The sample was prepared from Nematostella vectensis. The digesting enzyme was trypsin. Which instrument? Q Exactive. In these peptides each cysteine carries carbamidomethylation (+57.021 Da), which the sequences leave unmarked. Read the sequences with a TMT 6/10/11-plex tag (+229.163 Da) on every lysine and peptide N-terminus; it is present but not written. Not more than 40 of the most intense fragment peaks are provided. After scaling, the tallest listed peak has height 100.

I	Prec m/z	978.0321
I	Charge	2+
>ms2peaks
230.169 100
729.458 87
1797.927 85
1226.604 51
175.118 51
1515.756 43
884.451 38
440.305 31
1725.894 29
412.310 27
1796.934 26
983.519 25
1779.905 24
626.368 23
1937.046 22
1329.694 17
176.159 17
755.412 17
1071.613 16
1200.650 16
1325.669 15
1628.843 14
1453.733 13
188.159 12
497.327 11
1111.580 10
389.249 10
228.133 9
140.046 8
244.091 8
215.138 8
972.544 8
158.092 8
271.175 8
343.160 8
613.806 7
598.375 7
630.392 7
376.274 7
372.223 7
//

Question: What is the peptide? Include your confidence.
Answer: PIGEEEVQDVQITLR
Confidence: confident

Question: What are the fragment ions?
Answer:
y1-NH3: 158.092
y1: 175.118
internal IT: 215.138
internal VQ: 228.133
cleaved tag: 230.169
internal QD: 244.091
y2-NH3: 271.175
internal VQD: 343.160
y3-NH3: 372.223
y3: 389.249
a2: 412.310
b2: 440.305
b3: 497.327
a4: 598.375
b4: 626.368
y5: 630.392
y6: 729.458
b5: 755.412
b6: 884.451
y8: 972.544
b7: 983.519
y9: 1071.613
b8: 1111.580
y10: 1200.650
b9: 1226.604
b10: 1325.669
y11: 1329.694
b11: 1453.733
y13: 1515.756
y14: 1628.843

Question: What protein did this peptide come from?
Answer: DNA replication licensing factor MCM5 (NEMVEDRAFT_v1g238608, A7RIT1), residues 111 to 125.

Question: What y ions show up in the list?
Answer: y1, y3, y5, y6, y8, y9, y10, y11, y13 and y14.

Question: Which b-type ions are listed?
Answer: b2, b3, b4, b5, b6, b7, b8, b9, b10 and b11.